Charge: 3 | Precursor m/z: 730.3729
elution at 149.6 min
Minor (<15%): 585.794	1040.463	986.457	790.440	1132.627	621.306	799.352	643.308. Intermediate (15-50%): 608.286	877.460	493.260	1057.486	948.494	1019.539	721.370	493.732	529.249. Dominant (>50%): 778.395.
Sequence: LDNGSGVTGQGALAAVGLN(+0.98)SGTTK (90%)
Molecular formula: C90H153N27O36
Calculated mass: 2188.0972 Da
Cleavages seen: 10 of 23
Taxon: Pseudomonas putida
Precursor neutral mass: 2188.097 Da
Order not shown by the fragments: L1-V7, T8-G11, S20-K24
Peak labels: 493.260 y_5; 608.286 y_6; 721.370 y_7; 778.395 y_8; 877.460 y_9; 948.494 y_10; 1019.539 y_11; 1132.627 y_12; 643.308 b_7; 986.457 b_11; 1057.486 b_12; 1040.463 b_12-NH3

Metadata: Species sampled: Pseudomonas putida KT2440. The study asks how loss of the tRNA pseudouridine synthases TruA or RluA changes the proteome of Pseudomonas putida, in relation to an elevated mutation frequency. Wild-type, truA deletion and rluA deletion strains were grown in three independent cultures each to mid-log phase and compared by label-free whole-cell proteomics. Experimental condition: strain: PaW85 (KT2440 isogenic); material: whole cells; genotype: rluA deletion; medium: M9 glucose + casamino acids; time: mid-log phase. Peptides were generated by digestion with trypsin. Data were collected on LTQ Orbitrap XL.